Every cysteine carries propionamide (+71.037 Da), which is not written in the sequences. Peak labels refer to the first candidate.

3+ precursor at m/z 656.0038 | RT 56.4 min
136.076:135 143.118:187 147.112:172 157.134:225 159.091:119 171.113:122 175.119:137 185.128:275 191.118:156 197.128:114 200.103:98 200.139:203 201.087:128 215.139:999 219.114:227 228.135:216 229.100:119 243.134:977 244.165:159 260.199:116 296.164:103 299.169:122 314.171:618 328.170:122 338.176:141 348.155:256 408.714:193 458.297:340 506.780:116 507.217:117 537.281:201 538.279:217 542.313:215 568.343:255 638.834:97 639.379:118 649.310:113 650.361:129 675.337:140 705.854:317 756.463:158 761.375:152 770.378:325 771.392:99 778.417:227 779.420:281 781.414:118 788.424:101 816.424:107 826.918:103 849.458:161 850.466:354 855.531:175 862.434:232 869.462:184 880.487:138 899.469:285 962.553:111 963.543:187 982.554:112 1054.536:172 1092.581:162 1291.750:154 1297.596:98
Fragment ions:
m/z 147.112: y1 +K
m/z 260.199: y2 +L
m/z 458.297: y4 +PT
m/z 781.414: y7 +DHA
m/z 880.487: y8 +V
m/z 1054.536: y9 +C
m/z 649.310: y11 2+ +NE
m/z 705.854: y12 2+ +L
m/z 770.378: y13 2+ +E
m/z 826.918: y14 2+ +L
m/z 862.434: y15 2+ +A
m/z 243.134: b2 +LE
m/z 314.171: b3 +A
m/z 761.375: y13-H2O 2+
m/z 296.164: b3-H2O
m/z 538.279: b5-H2O
m/z 215.139: a2
m/z 157.134: internal AL-CO
m/z 185.128: internal AL
m/z 200.139: internal LN-CO
m/z 201.087: internal EA
m/z 228.135: internal LN
Ranking: {"LEALELNECVDHAPTLK": "very strong"}
Chemical formula: C85H140N22O29S | Precursor mass error: +0.9 ppm | Intensity explained: 48% | Bond coverage: 11 of 16 | Protein match: Glutathione-dependent dehydroascorbate reductase (LOC785216, E1BJ08) | Species: Bos taurus | Residues the ladder does not order: L1-E2, N7-E8, D11-A13, P14-T15
Probable second peptide in the scan: FAELAQIYAQR/2 at m/z 655.35, with y1 175.119, b2 219.114, b3 348.155, y5 650.361, y6 778.417, y7 849.458

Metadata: The sample was obtained from Bos taurus. Recorded for this sample: strain: German Holstein; material: kidney cortex and medulla; medium: total mixed ration, 15% crude protein. The enzyme used for digestion was trypsin. The peptides were measured on Q Exactive HF.